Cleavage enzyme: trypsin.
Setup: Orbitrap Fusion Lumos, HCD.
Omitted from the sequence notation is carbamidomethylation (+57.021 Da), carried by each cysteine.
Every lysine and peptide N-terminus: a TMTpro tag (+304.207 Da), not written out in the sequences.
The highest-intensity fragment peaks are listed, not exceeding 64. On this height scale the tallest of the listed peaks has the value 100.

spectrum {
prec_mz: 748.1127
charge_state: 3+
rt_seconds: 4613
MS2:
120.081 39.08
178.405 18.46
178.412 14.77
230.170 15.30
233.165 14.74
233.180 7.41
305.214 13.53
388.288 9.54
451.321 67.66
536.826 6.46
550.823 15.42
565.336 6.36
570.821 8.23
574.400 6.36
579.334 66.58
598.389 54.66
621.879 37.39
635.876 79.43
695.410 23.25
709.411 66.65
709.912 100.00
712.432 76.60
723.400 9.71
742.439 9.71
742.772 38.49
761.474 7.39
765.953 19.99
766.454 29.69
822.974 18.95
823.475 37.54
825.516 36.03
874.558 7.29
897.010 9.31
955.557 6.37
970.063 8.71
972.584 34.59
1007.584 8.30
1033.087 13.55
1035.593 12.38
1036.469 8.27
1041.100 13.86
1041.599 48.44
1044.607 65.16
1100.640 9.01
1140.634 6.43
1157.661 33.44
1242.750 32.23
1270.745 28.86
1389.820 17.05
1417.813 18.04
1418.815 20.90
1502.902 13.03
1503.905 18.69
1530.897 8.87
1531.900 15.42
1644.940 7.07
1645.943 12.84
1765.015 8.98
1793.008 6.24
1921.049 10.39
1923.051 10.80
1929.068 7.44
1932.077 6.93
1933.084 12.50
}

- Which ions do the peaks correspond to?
  120.081 → imm(F)
305.214 → tag ion
451.321 → y1
550.823 → b7^2
570.821 → b8-NH3^2
574.400 → b2
579.334 → b8^2
598.389 → y2
635.876 → b9^2
695.410 → y3-NH3
709.411 → b10^2
709.912 → b10^2 iso1
712.432 → y3
742.439 → p-NH3^3
765.953 → b11^2
766.454 → b11^2 iso1
822.974 → b12^2
825.516 → y4
955.557 → b6-NH3
972.584 → b6
1100.640 → b7
1140.634 → b8-NH3
1157.661 → b8
1242.750 → a9
1270.745 → b9
1389.820 → a10
1417.813 → b10
1418.815 → b10 iso1
1502.902 → a11
1503.905 → a11 iso1
1530.897 → b11
1531.900 → b11 iso1
1644.940 → b12
1645.943 → b12 iso1

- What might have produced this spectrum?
  - LRPETAQGIFLNFK (99%)

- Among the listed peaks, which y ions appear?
  y1, y2, y3 and y4.

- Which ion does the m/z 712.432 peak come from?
  m/z 712.432, ion y3, the last 3 residues (NFK), charge 1+.

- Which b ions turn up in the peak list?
  b2, b6, b7, b8, b9, b10, b11 and b12.